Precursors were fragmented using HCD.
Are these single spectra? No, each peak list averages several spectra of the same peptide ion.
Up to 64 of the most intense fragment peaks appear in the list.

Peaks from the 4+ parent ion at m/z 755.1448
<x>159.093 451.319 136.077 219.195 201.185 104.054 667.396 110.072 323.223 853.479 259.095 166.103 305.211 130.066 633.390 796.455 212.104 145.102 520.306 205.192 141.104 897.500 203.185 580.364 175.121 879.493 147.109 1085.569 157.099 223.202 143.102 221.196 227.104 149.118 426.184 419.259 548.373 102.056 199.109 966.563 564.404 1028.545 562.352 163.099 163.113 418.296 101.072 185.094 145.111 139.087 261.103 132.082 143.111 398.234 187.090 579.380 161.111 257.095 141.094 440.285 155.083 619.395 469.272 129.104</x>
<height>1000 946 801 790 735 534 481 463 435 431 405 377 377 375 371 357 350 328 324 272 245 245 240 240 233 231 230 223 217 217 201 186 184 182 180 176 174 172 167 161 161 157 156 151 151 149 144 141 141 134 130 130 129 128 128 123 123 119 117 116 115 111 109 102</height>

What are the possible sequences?
  [+304.2054]-NTLYTMGPSPEPNMTILWSEK[+304.2054] (0.99)

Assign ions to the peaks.
451.319 y1, 580.364 y2, 667.396 y3, 853.479 y4, 966.563 y5, 419.259 b1, 520.306 b2, 633.390 b3, 796.455 b4, 897.500 b5, 1028.545 b6, 1085.569 b7, 562.352 y2-H2O, 879.493 b5-H2O, 102.056 E immonium, 104.054 M immonium, 136.077 Y immonium, 159.093 W immonium, 305.211 intact tag

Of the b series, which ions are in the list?
b1, b2, b3, b4, b5, b6 and b7.

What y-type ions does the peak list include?
y1, y2, y3, y4 and y5.